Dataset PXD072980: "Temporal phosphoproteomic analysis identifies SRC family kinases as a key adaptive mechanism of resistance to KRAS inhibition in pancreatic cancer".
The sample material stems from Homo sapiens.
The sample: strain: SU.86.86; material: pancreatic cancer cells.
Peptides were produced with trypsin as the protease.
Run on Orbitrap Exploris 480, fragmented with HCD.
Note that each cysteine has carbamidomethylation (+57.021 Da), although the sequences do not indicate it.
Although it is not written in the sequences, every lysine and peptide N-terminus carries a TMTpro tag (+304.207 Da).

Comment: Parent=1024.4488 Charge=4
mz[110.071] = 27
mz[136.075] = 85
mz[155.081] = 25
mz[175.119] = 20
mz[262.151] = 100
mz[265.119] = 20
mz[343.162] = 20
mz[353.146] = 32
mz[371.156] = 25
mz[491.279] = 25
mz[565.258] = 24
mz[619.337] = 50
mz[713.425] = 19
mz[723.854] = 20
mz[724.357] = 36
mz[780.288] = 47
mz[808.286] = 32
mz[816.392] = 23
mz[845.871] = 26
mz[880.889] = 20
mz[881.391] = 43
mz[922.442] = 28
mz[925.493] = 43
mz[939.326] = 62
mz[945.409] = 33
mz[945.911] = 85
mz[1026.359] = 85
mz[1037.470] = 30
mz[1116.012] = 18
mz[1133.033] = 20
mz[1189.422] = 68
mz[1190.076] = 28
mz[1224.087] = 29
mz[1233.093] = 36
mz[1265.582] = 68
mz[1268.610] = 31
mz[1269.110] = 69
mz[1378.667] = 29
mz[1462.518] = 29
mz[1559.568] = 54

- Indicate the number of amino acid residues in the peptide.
  Its length is 34 residues.

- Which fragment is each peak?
  175.119 [y1], 262.151 [y2], 565.258 [y5], 808.286 [y6], 939.326 [y7], 1026.359 [y8], 1189.422 [y9], 1462.518 [y12], 1559.568 [y13], 780.288 [y13^2+], 491.279 [b2], 619.337 [b4], 922.442 [b7], 1037.470 [b8], 1265.582 [b10], 1378.667 [b11], 1133.033 [b18^2+], 1233.093 [b20^2+], 1268.610 [b21^2+], 1224.087 [b20-18^2+], 155.081 [PG internal], 371.156 [PGSE internal], 110.071 [immonium H], 136.075 [immonium Y], 1269.110 [b21^2+ M+1]

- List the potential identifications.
  1. ADGATSDDLDLHDDRLSYLSAPGSEYSMY[Phospho]STDSR (0.99)

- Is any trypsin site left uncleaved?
  Yes; the enzyme missed 1, after R15.